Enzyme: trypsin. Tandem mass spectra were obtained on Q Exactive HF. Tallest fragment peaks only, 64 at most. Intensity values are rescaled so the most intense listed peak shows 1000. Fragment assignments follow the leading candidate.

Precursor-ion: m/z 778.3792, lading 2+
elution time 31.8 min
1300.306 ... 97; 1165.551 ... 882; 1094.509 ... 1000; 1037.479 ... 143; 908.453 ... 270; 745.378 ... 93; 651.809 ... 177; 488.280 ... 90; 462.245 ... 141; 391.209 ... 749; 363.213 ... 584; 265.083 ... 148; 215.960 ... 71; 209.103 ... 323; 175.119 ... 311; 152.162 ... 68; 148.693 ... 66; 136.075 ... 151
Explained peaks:
175.119: y1+ +R
462.245: y3+ +TW
745.378: b6+
908.453: b7+ +Y
1037.479: b8+ +E
1094.509: b9+ +G
136.075: Y immonium
Peptide call: KWN[Deamidated]TTLYEGTWR
How sure: 0.40
Could also be: nothing close
Precursor neutral mass: 1554.744 Da